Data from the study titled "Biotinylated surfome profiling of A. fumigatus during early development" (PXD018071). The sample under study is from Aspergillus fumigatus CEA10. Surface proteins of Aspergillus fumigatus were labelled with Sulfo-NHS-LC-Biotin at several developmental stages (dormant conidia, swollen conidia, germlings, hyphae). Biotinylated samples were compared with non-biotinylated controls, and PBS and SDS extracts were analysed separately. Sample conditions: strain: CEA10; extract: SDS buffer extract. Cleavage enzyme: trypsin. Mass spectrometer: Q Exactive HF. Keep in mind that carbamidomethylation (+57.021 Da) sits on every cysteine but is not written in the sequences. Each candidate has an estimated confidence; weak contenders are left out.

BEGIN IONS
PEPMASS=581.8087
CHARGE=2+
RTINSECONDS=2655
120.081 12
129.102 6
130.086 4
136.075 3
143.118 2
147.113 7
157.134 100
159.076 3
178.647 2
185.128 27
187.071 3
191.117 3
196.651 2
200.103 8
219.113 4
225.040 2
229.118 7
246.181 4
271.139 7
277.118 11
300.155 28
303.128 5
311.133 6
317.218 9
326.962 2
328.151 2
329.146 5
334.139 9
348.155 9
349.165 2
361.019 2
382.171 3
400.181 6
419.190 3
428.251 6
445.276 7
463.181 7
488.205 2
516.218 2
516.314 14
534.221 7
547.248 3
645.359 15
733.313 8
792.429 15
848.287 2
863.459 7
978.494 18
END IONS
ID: AIDAFEAQAVK
Conf.: 99%
Elemental formula: C52H83N13O17
Monoisotopic mass: 1161.6030 Da
Precursor error: -0.1 ppm
Backbone bonds with an ion: 9 of 10
Organism: Aspergillus fumigatus
Measured neutral mass: 1161.603 Da
Matched peaks: 157.134 = a2; 300.155 = b3; 185.128 = b2; 978.494 = y9; 792.429 = y7; 645.359 = y6; 516.314 = y5; 120.081 = immonium F; 277.118 = FE internal; 317.218 = y3; 334.139 = DAF internal; 348.155 = AFE internal; 200.103 = AQ internal; 463.181 = DAFE internal; 147.113 = y1; 445.276 = y4; 271.139 = AQA internal; 229.118 = ID internal; 863.459 = y8; 311.133 = EAQ-H2O internal; 129.102 = y1-H2O; 428.251 = y4-NH3; 400.181 = EAQA internal; 329.146 = EAQ internal; 246.181 = y2; 219.113 = AF internal; 130.086 = y1-NH3; 187.071 = DA internal; 159.076 = DA-CO internal; 191.117 = AF-CO internal; 419.190 = AFEA internal